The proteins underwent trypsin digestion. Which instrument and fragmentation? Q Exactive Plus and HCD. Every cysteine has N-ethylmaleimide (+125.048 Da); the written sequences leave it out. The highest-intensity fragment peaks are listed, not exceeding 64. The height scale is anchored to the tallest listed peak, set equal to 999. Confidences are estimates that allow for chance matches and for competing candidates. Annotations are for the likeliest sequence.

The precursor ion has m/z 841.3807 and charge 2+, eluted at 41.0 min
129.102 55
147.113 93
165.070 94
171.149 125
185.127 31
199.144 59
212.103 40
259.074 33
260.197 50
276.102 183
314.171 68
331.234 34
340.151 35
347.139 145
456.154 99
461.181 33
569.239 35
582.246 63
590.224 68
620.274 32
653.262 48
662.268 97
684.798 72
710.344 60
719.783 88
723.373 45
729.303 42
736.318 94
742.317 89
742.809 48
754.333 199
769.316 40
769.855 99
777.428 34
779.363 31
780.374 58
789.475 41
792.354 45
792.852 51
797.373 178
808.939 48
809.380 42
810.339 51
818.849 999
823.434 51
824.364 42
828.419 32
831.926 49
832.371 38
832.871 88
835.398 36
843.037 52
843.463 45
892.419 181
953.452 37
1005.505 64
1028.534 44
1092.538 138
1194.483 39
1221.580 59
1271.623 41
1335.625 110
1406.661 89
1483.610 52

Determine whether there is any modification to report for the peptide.
Yes (oxidation on M1 and oxidation on M11).

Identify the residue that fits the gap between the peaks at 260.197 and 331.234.
Delta = 71.037; match: alanine (A) (residue mass 71.037).

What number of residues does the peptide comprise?
15 amino acid residues.

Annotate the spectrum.
276.102 = b2 | 892.419 = y8 | 347.139 = b3 | 1092.538 = y10 | 1335.625 = y12 | 147.113 = y1 | 1406.661 = y13 | 832.871 = p-NH3++ | 314.171 = internal-EAL | 590.224 = b5 | 1005.505 = y9 | 1221.580 = y11 | 129.102 = y1-H2O | 260.197 = y2 | 1028.534 = y10-CH4SO | 809.380 = p-CH4SO++ | 1271.623 = y12-CH4SO | 212.103 = b2-CH4SO | 832.371 = p-H2O++ | 835.398 = y7 | 331.234 = y3 | 461.181 = b4 | 259.074 = b2-NH3 | 828.419 = y8-CH4SO

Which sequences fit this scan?
M[+15.9949]QANESLGNNM[+15.9949]EALK
Confidence in the match: confident
Other contenders: none found

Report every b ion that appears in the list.
b2, b3, b4 and b5.

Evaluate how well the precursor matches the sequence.
We calculate m/z 841.3796, so the error is +1.3 ppm.